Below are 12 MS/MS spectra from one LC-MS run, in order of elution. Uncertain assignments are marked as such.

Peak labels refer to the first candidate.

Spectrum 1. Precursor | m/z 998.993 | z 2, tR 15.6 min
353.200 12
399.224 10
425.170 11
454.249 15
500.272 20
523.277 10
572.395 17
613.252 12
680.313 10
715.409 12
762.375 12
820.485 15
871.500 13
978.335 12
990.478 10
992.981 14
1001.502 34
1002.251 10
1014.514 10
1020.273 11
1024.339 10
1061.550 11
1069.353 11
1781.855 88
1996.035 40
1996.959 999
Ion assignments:
| m/z | ion |
|---|---|
| 1996.959 | p |
| 1781.855 | y16 |
| 454.249 | y4 |
| 1061.550 | y10 |
| 990.478 | p-NH3^2+ |
Proposed sequence: SQPTHQEQPAENPVHAAR (tentative)

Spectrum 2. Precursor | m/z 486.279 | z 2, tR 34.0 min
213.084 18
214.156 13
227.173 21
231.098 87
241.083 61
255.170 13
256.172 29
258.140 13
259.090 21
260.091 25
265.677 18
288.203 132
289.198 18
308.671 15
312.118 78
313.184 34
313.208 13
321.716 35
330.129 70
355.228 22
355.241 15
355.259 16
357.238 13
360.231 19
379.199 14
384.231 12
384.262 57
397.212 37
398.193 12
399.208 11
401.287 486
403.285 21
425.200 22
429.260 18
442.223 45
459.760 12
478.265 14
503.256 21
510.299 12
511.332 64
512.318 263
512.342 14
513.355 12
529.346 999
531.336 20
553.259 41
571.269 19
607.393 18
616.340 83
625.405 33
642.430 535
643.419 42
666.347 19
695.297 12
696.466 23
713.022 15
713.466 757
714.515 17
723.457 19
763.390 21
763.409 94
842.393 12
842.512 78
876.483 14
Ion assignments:
| m/z | ion |
|---|---|
| 529.346 | y4 |
| 713.466 | y6 |
| 642.430 | y5 |
| 401.287 | y3 |
| 512.318 | y4-NH3 |
| 288.203 | y2 |
| 231.098 | a2 |
| 842.512 | y7 |
| 312.118 | b3-H2O |
| 330.129 | b3 |
| 511.332 | y4-H2O |
| 241.083 | b2-H2O |
| 384.262 | y3-NH3 |
| 553.259 | b5-H2O |
| 321.716 | y5^2+ |
| 313.184 | internal-ALQ |
| 625.405 | y5-NH3 |
| 425.200 | b4-H2O |
| 259.090 | b2 |
| 666.347 | b6-H2O |
| 571.269 | b5 |
| 313.208 | y5-NH3^2+ |
| 357.238 | y6^2+ |
Proposed sequence: EEALQLIR (confident)
Formula: C42H74N12O14; Taxon: Caulobacter vibrioides

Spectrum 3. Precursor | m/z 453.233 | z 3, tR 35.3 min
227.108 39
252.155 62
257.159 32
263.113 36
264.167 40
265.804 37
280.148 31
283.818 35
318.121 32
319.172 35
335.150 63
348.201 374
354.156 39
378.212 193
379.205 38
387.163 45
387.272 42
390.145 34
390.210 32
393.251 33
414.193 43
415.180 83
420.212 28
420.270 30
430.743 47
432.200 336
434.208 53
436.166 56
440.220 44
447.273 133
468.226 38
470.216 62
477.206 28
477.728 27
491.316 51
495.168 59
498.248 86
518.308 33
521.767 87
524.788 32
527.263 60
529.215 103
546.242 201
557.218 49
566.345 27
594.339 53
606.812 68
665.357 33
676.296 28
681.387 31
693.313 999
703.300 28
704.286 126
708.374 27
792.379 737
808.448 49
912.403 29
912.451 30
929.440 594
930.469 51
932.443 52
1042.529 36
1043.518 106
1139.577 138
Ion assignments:
| m/z | ion |
|---|---|
| 693.313 | y5 |
| 792.379 | y6 |
| 929.440 | y7 |
| 348.201 | internal-PLH |
| 432.200 | y3 |
| 546.242 | y4 |
| 1139.577 | y9 |
| 447.273 | internal-PLHV |
| 529.215 | y4-NH3 |
| 521.767 | y8^2+ |
| 498.248 | internal-HVFN |
| 415.180 | y3-NH3 |
| 335.150 | y2 |
| 594.339 | internal-PLHVF |
| 414.193 | y3-H2O |
| 1042.529 | y8 |
| 318.121 | y2-NH3 |
| 912.403 | y7-NH3 |
| 676.296 | y5-NH3 |
Proposed sequence: FAPLHVFNPC(+57.02)R (confident)
Formula: C63H92N18O14S; Taxon: Caulobacter vibrioides

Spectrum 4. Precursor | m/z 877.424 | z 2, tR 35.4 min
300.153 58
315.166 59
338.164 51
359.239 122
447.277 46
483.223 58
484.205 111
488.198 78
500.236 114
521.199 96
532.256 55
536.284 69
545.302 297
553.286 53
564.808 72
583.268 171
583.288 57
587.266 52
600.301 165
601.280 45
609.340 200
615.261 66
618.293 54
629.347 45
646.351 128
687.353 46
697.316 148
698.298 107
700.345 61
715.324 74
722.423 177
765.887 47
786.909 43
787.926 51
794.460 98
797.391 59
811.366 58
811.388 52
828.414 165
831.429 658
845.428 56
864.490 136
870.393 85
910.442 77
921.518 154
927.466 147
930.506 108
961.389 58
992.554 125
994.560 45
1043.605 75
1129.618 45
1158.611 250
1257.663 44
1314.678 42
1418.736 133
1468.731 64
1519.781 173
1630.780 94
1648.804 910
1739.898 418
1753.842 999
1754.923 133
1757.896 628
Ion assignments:
| m/z | ion |
|---|---|
| 1753.842 | p |
| 609.340 | y5 |
| 722.423 | y6 |
| 921.518 | y9 |
| 864.490 | y8 |
| 992.554 | y10 |
| 500.236 | b5 |
| 698.298 | b7-CH4SO |
| 615.261 | b6 |
| 961.389 | b10 |
| 300.153 | b3 |
| 845.428 | p-CH4SO^2+ |
| 587.266 | a6 |
Proposed sequence: IGEAEDM(+15.99)AGAAIYLASR (fairly confident)
Formula: C74H120N20O27S; Taxon: Caulobacter vibrioides

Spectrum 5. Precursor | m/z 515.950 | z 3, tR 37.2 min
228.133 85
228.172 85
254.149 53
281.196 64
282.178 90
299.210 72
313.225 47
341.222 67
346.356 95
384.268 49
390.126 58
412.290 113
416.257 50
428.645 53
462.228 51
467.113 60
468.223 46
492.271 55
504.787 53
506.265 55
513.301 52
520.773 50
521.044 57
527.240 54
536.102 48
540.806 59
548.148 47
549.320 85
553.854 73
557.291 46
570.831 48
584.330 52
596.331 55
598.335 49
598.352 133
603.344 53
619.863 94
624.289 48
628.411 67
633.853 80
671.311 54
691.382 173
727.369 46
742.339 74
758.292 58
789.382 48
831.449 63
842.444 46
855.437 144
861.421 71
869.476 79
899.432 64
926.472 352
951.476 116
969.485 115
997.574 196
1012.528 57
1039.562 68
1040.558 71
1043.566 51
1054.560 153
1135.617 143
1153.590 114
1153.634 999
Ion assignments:
| m/z | ion |
|---|---|
| 1153.634 | b12 |
| 1135.617 | b12-H2O |
| 598.352 | b6 |
| 412.290 | b4 |
| 282.178 | b3-NH3 |
| 228.172 | b2 |
| 633.853 | b13^2+ |
| 299.210 | b3 |
| 281.196 | b3-H2O |
| 504.787 | b10-NH3^2+ |
| 789.382 | y7-NH3 |
| 313.225 | internal-KAL |
Proposed sequence: VKALADAAREAGLNF (fairly confident)
Formula: C68H112N20O21; Taxon: Caulobacter vibrioides

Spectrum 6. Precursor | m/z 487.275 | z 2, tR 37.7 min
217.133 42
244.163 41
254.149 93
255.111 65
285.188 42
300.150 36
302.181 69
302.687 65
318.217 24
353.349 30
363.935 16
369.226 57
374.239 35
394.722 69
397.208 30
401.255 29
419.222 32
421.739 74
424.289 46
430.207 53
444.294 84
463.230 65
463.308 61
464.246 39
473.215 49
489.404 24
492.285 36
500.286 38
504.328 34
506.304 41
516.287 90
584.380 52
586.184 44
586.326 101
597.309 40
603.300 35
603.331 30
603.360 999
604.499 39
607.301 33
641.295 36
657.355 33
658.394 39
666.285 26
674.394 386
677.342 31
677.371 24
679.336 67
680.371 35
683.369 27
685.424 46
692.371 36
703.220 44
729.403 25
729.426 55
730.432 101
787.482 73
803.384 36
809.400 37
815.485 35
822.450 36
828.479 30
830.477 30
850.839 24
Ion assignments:
| m/z | ion |
|---|---|
| 603.360 | y5 |
| 674.394 | y6 |
| 586.326 | y5-NH3 |
| 787.482 | y7 |
| 302.181 | y5^2+ |
| 506.304 | y4 |
| 597.309 | b6-H2O |
| 300.150 | b3 |
| 657.355 | y6-NH3 |
| 397.208 | internal-DLAP |
Proposed sequence: ADLAPFALR (fairly confident)
Formula: C45H72N12O12; Taxon: Caulobacter vibrioides

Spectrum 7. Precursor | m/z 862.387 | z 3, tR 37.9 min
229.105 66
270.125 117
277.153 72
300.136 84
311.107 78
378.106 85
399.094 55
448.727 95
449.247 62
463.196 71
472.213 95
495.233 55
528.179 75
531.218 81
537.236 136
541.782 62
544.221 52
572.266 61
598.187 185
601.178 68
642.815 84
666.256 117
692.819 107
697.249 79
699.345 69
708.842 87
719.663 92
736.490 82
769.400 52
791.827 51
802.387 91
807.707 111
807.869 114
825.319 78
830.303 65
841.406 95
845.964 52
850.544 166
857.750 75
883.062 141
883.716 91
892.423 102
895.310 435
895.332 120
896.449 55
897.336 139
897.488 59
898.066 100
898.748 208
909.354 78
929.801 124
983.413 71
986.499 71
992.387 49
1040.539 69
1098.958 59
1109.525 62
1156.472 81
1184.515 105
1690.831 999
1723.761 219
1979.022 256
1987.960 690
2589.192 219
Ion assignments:
| m/z | ion |
|---|---|
| 1690.831 | y15 |
| 1987.960 | y18 |
| 895.310 | b8 |
| 598.187 | b5 |
| 541.782 | y9^2+ |
| 1109.525 | y20^2+ |
Proposed sequence: GYM(+15.99)DDPAEPPTPDTWPTPFHAAR (tentative)

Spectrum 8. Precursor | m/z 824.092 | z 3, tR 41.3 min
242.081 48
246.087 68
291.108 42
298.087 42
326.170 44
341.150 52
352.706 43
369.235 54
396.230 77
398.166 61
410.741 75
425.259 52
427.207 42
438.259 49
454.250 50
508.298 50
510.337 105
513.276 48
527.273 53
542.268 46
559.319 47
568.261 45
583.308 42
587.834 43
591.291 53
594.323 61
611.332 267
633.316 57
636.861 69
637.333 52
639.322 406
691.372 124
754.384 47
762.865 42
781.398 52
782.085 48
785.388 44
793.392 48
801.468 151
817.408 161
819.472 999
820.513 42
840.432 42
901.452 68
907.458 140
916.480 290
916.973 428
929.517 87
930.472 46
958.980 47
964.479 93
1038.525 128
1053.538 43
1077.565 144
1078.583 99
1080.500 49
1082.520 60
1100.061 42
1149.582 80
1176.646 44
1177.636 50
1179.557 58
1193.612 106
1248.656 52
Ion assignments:
| m/z | ion |
|---|---|
| 819.472 | y7 |
| 639.322 | b7 |
| 916.480 | y17^2+ |
| 801.468 | y7-H2O |
| 907.458 | y17-H2O^2+ |
| 510.337 | y4 |
| 1078.583 | y9 |
| 929.517 | y8-H2O |
| 396.230 | b5 |
| 246.087 | internal-NM |
| 1179.557 | b13 |
| 781.398 | y22^3+ |
| 637.333 | y11-H2O^2+ |
| 1080.500 | b12 |
| 793.392 | b9 |
| 352.706 | y6-H2O^2+ |
Proposed sequence: GAGPIGWPGSAEVVNMQPPDHLLK (fairly confident)
Formula: C111H172N30O32S; Taxon: Caulobacter vibrioides

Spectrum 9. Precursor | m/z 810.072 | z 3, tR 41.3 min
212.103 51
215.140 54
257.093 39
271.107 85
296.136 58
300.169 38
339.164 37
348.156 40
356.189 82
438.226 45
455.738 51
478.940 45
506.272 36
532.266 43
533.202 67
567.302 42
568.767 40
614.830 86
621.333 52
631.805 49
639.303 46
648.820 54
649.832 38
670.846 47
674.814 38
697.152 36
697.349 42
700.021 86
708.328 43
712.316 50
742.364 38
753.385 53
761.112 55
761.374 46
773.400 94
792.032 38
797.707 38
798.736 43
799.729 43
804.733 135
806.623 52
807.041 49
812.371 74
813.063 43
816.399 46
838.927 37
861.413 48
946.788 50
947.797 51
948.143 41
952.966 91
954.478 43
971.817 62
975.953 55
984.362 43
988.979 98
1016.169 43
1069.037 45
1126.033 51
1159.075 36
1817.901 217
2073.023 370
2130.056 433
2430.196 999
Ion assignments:
| m/z | ion |
|---|---|
| 2130.056 | y21 |
| 2073.023 | y20 |
| 1817.901 | y17 |
| 952.966 | y18^2+ |
| 356.189 | b4 |
| 455.738 | y8-H2O^2+ |
| 639.303 | y11^2+ |
| 816.399 | b17^2+ |
| 742.364 | b16-NH3^2+ |
| 674.814 | y12^2+ |
| 339.164 | b4-NH3 |
| 506.272 | b6-H2O |
Proposed sequence: LGQGPASVGELAAPHDMALTSFMK (fairly confident)
Formula: C106H170N28O33S2; Taxon: Caulobacter vibrioides

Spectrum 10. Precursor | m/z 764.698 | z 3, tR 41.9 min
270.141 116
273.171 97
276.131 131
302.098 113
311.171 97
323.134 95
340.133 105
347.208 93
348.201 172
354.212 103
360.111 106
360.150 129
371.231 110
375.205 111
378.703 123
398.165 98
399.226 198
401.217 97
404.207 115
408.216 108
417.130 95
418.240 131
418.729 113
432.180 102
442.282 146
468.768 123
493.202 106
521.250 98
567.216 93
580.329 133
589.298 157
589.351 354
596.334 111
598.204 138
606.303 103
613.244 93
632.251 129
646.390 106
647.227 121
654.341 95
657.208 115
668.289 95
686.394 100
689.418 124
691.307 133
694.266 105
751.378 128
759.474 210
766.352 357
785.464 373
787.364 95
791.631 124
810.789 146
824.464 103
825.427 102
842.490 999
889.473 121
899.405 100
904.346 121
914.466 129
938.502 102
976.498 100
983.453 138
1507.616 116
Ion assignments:
| m/z | ion |
|---|---|
| 842.490 | y8 |
| 785.464 | y7 |
| 589.351 | y5 |
| 442.282 | y4 |
| 580.329 | y11^2+ |
| 276.131 | b3 |
| 1507.616 | b15 |
| 375.205 | b4 |
| 354.212 | y3-NH3 |
| 401.217 | internal-GPVF |
| 347.208 | a4 |
Proposed sequence: GFAVAGC(+57.02)EPDEM(+15.99)GIGPVFAVPR (fairly confident)
Formula: C101H154N26O31S2; Taxon: Caulobacter vibrioides

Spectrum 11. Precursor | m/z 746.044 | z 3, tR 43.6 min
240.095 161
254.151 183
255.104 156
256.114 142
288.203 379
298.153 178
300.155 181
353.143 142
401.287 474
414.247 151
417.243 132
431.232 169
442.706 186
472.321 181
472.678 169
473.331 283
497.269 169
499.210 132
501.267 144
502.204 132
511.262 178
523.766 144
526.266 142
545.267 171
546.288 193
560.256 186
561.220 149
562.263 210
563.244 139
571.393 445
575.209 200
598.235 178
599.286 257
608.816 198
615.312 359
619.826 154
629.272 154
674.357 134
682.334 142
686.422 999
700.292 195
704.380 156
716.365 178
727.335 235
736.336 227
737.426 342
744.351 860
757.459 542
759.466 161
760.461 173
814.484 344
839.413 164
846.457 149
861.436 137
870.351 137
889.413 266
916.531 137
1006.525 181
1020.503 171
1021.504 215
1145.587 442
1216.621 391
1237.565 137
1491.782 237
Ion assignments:
| m/z | ion |
|---|---|
| 686.422 | y6 |
| 744.351 | b8 |
| 757.459 | y7 |
| 401.287 | y3 |
| 571.393 | y5 |
| 1145.587 | y11 |
| 1216.621 | y12 |
| 288.203 | y2 |
| 615.312 | b7 |
| 814.484 | y8 |
| 889.413 | b9-H2O |
| 727.335 | b8-NH3 |
| 1021.504 | b10 isotope |
| 608.816 | y12^2+ |
| 300.155 | internal-AVE |
| 472.321 | y4 |
| 716.365 | a8 |
| 1020.503 | b10 |
| 499.210 | b6-NH3 |
Proposed sequence: NASATAVEYLADDTGADVALLR (confident)
Formula: C95H154N26O36; Taxon: Caulobacter vibrioides

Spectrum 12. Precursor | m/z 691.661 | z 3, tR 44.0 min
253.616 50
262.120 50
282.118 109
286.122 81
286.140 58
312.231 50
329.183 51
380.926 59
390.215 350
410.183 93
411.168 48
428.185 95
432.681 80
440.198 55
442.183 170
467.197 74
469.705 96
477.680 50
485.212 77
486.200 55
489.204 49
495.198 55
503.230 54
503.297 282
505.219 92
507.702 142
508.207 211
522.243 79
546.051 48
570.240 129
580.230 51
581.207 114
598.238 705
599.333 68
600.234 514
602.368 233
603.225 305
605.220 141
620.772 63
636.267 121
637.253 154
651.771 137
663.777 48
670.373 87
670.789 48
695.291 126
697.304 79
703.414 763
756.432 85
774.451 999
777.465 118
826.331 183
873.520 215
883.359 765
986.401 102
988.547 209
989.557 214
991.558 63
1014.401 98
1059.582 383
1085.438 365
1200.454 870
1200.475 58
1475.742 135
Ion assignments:
| m/z | ion |
|---|---|
| 774.451 | y7 |
| 1200.454 | b12 |
| 883.359 | b9 |
| 703.414 | y6 |
| 598.238 | b6 |
| 1059.582 | y10 |
| 1085.438 | b11 |
| 390.215 | y3 |
| 603.225 | internal-PMGMAD |
| 503.297 | y4 |
| 602.368 | y5 |
| 873.520 | y8 |
| 989.557 | y9 isotope |
| 988.547 | y9 |
| 826.331 | b8 |
| 442.183 | b9^2+ |
| 507.702 | b10^2+ |
| 1475.742 | y14 |
| 695.291 | b7 |
| 581.207 | b6-NH3 |
| 282.118 | b3 |
| 986.401 | a10 |
| 1014.401 | b10 |
| 410.183 | b4 |
| 756.432 | y7-H2O |
| 286.122 | internal-GMP |
| 467.197 | b5 |
| 286.140 | internal-ADV |
| 580.230 | b6-H2O |
Proposed sequence: SGHQGMPMGMADVATVLWGK (confident)
Formula: C89H141N25O26S3; Taxon: Caulobacter vibrioides

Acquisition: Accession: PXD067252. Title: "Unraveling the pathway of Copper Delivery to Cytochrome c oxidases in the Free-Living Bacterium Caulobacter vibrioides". In terms of species, the sample is from Caulobacter vibrioides NA1000. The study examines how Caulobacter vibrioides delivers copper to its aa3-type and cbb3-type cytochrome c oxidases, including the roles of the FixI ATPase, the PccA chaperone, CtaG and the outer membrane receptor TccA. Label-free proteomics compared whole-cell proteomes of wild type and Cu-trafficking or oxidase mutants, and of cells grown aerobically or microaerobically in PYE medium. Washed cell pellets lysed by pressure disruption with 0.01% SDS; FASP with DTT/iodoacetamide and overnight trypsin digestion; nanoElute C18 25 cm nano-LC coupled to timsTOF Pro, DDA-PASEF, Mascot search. Sample details: strain: NA1000; material: whole cells. Protease used: trypsin. Recorded on timsTOF Pro.